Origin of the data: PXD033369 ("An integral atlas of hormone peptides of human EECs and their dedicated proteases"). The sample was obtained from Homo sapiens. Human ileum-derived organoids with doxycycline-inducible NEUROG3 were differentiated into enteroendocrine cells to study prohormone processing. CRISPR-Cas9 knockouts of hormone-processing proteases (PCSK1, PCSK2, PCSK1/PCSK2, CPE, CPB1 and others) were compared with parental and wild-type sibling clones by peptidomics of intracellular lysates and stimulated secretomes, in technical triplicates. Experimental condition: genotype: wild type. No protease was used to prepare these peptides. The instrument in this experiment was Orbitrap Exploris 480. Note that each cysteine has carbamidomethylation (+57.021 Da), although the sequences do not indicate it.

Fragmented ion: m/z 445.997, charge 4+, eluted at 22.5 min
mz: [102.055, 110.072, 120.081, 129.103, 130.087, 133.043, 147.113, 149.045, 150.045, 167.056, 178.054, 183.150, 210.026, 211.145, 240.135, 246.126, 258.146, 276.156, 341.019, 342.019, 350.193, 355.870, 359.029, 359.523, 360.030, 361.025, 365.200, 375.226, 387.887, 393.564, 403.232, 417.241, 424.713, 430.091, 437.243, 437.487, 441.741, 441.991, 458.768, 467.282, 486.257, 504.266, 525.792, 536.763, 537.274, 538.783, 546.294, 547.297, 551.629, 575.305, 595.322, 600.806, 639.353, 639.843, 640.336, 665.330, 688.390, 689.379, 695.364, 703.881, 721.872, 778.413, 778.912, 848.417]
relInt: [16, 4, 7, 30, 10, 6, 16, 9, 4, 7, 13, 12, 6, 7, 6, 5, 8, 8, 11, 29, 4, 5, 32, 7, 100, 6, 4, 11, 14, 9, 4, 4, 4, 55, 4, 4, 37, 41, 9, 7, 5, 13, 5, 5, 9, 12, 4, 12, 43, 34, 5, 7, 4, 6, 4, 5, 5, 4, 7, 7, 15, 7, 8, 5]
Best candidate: KPLLEKSHCIAEVEK
P(correct): 99%
PTMs: only the fixed ones; Intensity explained: 51%; Bonds covered: 13 of 14; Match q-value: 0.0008; Protein: Albumin (ALB, P02769); Protein positions: 304-318; Protein's organism: Bos taurus; Measured neutral mass: 1779.959 Da; Residues whose order the peaks leave open: S7-H8
Assignments: 147.113 (y1) | 276.156 (y2) | 375.226 (y3) | 504.266 (y4) | 575.305 (y5) | 688.390 (y6) | 848.417 (y7) | 424.713 (y7(2+)) | 536.763 (y9(2+)) | 600.806 (y10(2+)) | 665.330 (y11(2+)) | 721.872 (y12(2+)) | 778.413 (y13(2+)) | 551.629 (y14(3+)) | 467.282 (b8(2+)) | 547.297 (b9(2+)) | 365.200 (b9(3+)) | 639.353 (b11(2+)) | 703.881 (b12(2+)) | 129.103 (y1-H2O) | 130.087 (y1-NH3) | 258.146 (y2-H2O) | 486.257 (y4-H2O) | 458.768 (b8-NH3(2+)) | 538.783 (b9-NH3(2+)) | 595.322 (b10-NH3(2+)) | 695.364 (b12-NH3(2+)) | 441.741 (parent-NH3(4+)) | 102.055 (immonium E) | 110.072 (immonium H) | 133.043 (immonium C(cam)) | 441.991 (parent-NH3(4+) isotope) | 778.912 (y13(2+) isotope)